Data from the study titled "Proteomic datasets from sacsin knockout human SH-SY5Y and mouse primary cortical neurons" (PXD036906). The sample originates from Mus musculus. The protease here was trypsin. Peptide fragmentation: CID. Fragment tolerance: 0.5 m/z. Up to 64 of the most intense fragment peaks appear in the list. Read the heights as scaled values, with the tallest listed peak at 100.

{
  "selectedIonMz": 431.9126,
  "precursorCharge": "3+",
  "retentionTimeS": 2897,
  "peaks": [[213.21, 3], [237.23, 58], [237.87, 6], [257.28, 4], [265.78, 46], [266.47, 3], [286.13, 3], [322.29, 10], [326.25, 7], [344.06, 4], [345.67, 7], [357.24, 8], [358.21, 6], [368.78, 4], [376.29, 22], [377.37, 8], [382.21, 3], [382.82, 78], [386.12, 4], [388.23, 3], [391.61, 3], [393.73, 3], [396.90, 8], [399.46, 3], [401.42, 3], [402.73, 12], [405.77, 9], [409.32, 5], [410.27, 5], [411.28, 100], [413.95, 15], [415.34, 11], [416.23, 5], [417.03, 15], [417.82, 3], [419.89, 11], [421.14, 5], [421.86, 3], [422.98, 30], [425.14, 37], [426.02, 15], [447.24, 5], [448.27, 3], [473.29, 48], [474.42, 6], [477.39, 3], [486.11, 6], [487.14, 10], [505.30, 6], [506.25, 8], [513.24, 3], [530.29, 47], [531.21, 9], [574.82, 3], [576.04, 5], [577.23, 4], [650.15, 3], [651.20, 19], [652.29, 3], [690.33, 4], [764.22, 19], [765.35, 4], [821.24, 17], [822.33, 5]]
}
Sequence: [+229.1629]-RSGSFQGAVR
Confidence: medium
Fragment assignments: 821.24 y8 | 411.28 y8^2+ | 386.12 b1 | 473.29 b2 | 237.23 b2^2+ | 265.78 y5^2+ or b3^2+ | 382.82 y7^2+ or b5^2+ | 530.29 y5 or b3 | 764.22 y7 or b5 | 474.42 b2 iso1 | 822.33 y8 iso1